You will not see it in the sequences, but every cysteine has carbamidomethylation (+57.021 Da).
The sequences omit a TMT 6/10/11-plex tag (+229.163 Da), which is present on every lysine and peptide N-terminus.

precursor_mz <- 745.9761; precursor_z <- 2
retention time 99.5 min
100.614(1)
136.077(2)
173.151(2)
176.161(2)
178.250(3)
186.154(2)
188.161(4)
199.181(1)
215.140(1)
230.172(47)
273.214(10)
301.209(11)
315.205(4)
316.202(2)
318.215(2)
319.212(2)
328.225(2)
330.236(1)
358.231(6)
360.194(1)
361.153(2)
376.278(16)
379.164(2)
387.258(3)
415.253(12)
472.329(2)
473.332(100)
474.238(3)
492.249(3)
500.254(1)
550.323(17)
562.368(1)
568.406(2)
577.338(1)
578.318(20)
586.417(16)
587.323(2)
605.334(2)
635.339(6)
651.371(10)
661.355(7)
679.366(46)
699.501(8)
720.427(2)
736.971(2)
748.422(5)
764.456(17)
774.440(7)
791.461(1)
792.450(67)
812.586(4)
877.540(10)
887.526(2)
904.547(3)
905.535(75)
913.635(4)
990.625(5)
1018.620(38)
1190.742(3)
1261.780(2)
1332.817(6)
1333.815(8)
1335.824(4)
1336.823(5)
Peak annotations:
376.278  y1 +K
473.332  y2 +P
586.417  y3 +L
699.501  y4 +L
812.586  y5 +L
913.635  y6 +T
1190.742  y9 +GGY
301.209  b1 +A
358.231  b2 +G
415.253  b3 +G
578.318  b4 +Y
679.366  b5 +T
792.450  b6 +L
905.535  b7 +L
1018.620  b8 +L
568.406  y3-H2O
661.355  b5-H2O
774.440  b6-H2O
887.526  b7-H2O
273.214  a1
330.236  a2
387.258  a3
550.323  a4
651.371  a5
764.456  a6
877.540  a7
990.625  a8
736.971  precursor-H2O++
215.140  int. TL
328.225  int. TLL
379.164  int. GGYT
136.077  immonium Y
230.172  whole tag
First choice: AGGYTLLLPK
Chance of being right: 0.99
Error: +6.9 ppm; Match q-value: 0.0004; Source protein: ATP-dependent zinc metalloprotease FtsH (ftsH, B8FZD0); Location: 447-456; Taxon: Desulfitobacterium hafniense; Measured neutral mass: 1489.938 Da; Stretches of unproven order: none

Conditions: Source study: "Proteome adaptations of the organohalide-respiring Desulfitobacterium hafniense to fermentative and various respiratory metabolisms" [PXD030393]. The sample was taken from Desulfitobacterium hafniense DCB-2. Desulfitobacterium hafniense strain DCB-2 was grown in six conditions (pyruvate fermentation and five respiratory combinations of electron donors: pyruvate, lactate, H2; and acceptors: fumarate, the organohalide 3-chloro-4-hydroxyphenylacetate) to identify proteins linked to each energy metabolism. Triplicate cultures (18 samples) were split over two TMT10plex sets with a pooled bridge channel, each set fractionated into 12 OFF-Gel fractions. Conditions of this sample: strain: DCB-2; material: cells; extract: OFF-Gel peptide fraction; fraction: 12. Digested with trypsin. Mass spectrometer: Orbitrap Fusion Lumos. Fragmentation method: HCD.